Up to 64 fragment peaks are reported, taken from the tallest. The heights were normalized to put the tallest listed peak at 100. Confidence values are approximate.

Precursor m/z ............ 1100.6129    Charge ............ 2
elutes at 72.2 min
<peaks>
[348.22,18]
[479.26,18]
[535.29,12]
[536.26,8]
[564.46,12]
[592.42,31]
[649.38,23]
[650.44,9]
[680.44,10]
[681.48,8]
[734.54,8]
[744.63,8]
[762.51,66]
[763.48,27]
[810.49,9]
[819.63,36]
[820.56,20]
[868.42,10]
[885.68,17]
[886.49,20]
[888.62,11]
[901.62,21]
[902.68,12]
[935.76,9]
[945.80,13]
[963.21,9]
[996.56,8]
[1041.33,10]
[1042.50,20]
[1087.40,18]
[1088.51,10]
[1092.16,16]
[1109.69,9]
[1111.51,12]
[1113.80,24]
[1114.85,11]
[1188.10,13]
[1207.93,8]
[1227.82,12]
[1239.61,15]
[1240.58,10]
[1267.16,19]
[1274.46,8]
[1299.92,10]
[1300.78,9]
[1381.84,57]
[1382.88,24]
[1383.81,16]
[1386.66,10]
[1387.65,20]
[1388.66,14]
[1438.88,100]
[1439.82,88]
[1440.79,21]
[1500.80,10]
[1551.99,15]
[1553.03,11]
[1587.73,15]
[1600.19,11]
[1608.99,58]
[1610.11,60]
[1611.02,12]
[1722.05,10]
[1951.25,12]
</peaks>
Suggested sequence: HLDLIGIGPGNPDWITLAAVK, probability 90%
PTMs: none | Bond coverage: 8 of 20 | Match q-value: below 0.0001 | Source protein: Precorrin 6A synthase (H641_05963, U1GDW2) | Residues: 4-24
Annotated peaks: 1438.88 is y14, 1439.82 is y14 isotope, 762.51 is b7, 1610.11 is y16 isotope, 1608.99 is y16, 1381.84 is y13, 819.63 is b8, 592.42 is b5, 763.48 is b7 isotope, 1382.88 is y13 isotope, 1113.80 is y10, 649.38 is b6, 901.62 is y8, 820.56 is b8 isotope, 348.22 is b3-H2O, 479.26 is b4, 1551.99 is y15, 564.46 is a5, 1227.82 is y11, 902.68 is y8 isotope, 888.62 is a9, 1553.03 is y15 isotope, 1114.85 is y10 isotope, 1722.05 is y17, 650.44 is b6 isotope, 734.54 is a7, 744.63 is b7-H2O

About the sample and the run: Sample source (organism): Cutibacterium granulosum DSM 20700. Digestion: trypsin. Fragmentation: CID; instrument: Orbitrap Fusion Lumos. The fragment scans are low resolution (about ±0.5 m/z).